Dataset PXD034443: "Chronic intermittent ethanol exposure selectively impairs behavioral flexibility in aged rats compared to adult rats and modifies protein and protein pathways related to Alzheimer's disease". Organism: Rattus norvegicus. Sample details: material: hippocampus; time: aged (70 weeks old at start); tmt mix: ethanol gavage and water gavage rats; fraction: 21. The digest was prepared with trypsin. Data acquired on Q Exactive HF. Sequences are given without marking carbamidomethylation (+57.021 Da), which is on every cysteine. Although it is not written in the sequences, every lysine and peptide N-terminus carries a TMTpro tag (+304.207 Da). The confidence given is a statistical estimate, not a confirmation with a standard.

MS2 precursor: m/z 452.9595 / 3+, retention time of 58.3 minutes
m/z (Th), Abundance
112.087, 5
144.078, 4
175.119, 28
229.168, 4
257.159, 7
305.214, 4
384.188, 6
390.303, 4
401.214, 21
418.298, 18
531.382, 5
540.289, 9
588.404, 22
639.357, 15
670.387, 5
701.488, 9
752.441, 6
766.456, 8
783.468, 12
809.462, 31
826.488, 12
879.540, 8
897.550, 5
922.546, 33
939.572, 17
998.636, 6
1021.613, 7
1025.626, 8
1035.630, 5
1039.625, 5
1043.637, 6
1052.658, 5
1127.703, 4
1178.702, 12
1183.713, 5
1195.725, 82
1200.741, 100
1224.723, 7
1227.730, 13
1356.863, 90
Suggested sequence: LLGLVRPER (confident)
Mods: only the fixed ones; Formula: C55[13C]7H110N16[15N]2O15; Cleavages seen: 6 of 8; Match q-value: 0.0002; Organism: Rattus norvegicus; Measured neutral mass: 1355.857 Da; Stretches of unproven order: V5-R6, P7-E8
Annotated peaks: 175.119 [y1], 401.214 [y3], 257.159 [y6+++], 826.488 [y7], 939.572 [y8], 418.298 [b1], 531.382 [b2], 588.404 [b3], 701.488 [b4], 384.188 [y3-NH3], 540.289 [y4-NH3], 639.357 [y5-NH3], 752.441 [y6-NH3], 809.462 [y7-NH3], 922.546 [y8-NH3], 390.303 [a1], 1356.863 [precursor], 112.087 [imm R-NH3], 305.214 [tag ion]